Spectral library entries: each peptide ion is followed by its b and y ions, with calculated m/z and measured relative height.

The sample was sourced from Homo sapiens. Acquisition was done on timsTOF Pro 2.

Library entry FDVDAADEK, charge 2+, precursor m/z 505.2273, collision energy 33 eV
-----
263.103, 38 <b2>
276.155, 97 <y2>
391.182, 54 <y3>
462.219, 16 <y4>
533.257, 42 <y5>
648.284, 41 <y6>
747.352, 100 <y7>
862.379, 38 <y8>
-----

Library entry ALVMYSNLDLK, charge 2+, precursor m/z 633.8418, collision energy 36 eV
-----
260.197, 73 <y2>
284.197, 96 <b3>
375.224, 100 <y3>
415.237, 57 <b4>
488.308, 63 <y4>
578.301, 90 <b5>
602.351, 87 <y5>
689.383, 63 <y6>
852.446, 60 <y7>
983.487, 92 <y8>
1082.555, 79 <y9>
-----

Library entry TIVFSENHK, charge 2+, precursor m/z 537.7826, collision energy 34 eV
-----
398.215, 36 <y3>
527.257, 84 <y4>
614.289, 52 <y5>
761.358, 43 <y6>
860.426, 100 <y7>
-----

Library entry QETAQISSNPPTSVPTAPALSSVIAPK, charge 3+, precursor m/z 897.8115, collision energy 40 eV
-----
359.156, 100 <b3>
430.193, 49 <b4>
614.387, 38 <y6>
626.369, 67 <y13²⁺>
671.336, 33 <b6>
675.903, 32 <y14²⁺>
866.996, 53 <y18²⁺>
1053.630, 68 <y11>
1154.678, 46 <y12>
1251.731, 28 <y13>
-----

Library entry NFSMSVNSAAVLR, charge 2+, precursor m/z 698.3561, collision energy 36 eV
-----
262.119, 58 <b2>
349.151, 44 <b3>
387.271, 32 <y3>
567.223, 19 <b5>
616.378, 28 <y6>
730.421, 24 <y7>
780.334, 38 <b7>
829.489, 17 <y8>
916.521, 100 <y9>
1047.562, 18 <y10>
1134.594, 34 <y11>
-----

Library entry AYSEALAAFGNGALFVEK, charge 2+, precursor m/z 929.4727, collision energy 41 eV
-----
375.224, 91 <y3>
451.182, 69 <b4>
522.219, 100 <b5>
635.304, 55 <b6>
777.378, 38 <b8>
877.478, 78 <y8>
924.446, 49 <b9>
934.499, 30 <y9>
1081.568, 56 <y10>
1152.605, 58 <y11>
1223.642, 16 <y12>
1336.653, 73 <b14>
1336.726, 35 <y13>
1536.806, 55 <y15>
-----

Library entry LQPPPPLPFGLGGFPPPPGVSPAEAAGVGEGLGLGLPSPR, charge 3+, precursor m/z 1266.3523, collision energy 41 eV
-----
272.172, 35 <y2>
456.257, 47 <y4>
569.341, 40 <y5>
626.356, 66 <y13²⁺>
626.362, 55 <y6>
739.446, 17 <y7>
743.445, 27 <b7>
796.468, 39 <y8>
874.471, 61 <y19²⁺>
909.552, 21 <y9>
1093.084, 44 <y24²⁺>
1152.637, 19 <y12>
1157.672, 8 <b11>
1190.137, 100 <y26²⁺>
1308.727, 29 <y14>
1418.783, 43 <b14>
1527.806, 28 <y33²⁺>
-----

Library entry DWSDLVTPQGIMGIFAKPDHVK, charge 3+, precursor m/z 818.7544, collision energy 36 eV
-----
302.114, 100 <b2>
383.240, 65 <y3>
389.146, 20 <b3>
498.267, 52 <y4>
504.173, 32 <b4>
595.320, 27 <y5>
617.257, 99 <b5>
621.837, 37 <y11²⁺>
716.325, 43 <b6>
723.415, 10 <y6>
794.452, 29 <y7>
817.373, 21 <b7>
819.445, 54 <y15²⁺>
869.969, 45 <y16²⁺>
919.503, 23 <y17²⁺>
941.520, 40 <y8>
976.045, 46 <y18²⁺>
1033.559, 20 <y19²⁺>
1054.604, 30 <y9>
1077.075, 58 <y20²⁺>
1099.505, 16 <b10>
1111.626, 24 <y10>
1212.589, 27 <b11>
1242.666, 17 <y11>
-----

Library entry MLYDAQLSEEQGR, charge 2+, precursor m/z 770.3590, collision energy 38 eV
-----
360.199, 77 <y3>
489.242, 44 <y4>
523.222, 50 <b4>
594.259, 33 <b5>
618.284, 50 <y5>
705.316, 100 <y6>
722.318, 26 <b6>
818.400, 35 <y7>
835.402, 35 <b7>
946.459, 96 <y8>
1017.496, 17 <y9>
1132.523, 30 <y10>
1295.586, 7 <y11>
-----

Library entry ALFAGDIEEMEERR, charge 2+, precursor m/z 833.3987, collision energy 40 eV
-----
331.220, 79 <y2>
332.197, 82 <b3>
403.234, 29 <b4>
575.282, 93 <b6>
589.305, 90 <y4>
688.366, 88 <b7>
720.346, 76 <y5>
817.409, 100 <b8>
849.388, 85 <y6>
946.452, 69 <b9>
978.431, 75 <y7>
1263.563, 60 <y10>
1334.600, 29 <y11>
1335.577, 31 <b12>
-----